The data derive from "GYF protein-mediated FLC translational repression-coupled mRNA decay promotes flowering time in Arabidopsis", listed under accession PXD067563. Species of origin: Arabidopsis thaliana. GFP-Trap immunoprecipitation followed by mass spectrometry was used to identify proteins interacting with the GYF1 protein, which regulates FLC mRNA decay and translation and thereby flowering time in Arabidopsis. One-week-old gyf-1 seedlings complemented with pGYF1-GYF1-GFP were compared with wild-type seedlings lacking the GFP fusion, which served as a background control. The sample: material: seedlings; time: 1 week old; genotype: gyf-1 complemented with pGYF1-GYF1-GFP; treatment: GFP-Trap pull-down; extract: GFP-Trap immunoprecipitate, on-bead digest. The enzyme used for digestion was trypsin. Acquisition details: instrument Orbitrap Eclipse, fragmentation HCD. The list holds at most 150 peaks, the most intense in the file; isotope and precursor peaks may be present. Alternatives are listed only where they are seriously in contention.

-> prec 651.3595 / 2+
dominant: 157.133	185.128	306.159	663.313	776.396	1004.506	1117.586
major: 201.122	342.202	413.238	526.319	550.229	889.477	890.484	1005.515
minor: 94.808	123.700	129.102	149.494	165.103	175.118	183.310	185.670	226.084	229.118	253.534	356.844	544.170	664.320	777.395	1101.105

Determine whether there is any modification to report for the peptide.
No, there is none to report.

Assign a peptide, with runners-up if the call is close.
ALLDLLLEDMR
Assignment confidence: 0.99

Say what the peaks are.
| m/z | ion |
|---|---|
| 175.118 | y1+ |
| 306.159 | y2+ |
| 550.229 | y4+ |
| 663.313 | y5+ |
| 776.396 | y6+ |
| 889.477 | y7+ |
| 1004.506 | y8+ |
| 1117.586 | y9+ |
| 185.128 | b2+ |
| 413.238 | b4+ |
| 526.319 | b5+ |
| 157.133 | a2+ |
| 201.122 | LD-CO internal |
| 229.118 | LD internal |
| 342.202 | LLD internal |
| 664.320 | y5+ isotope |
| 777.395 | y6+ isotope |
| 890.484 | y7+ isotope |
| 1005.515 | y8+ isotope |

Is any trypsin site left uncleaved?
None.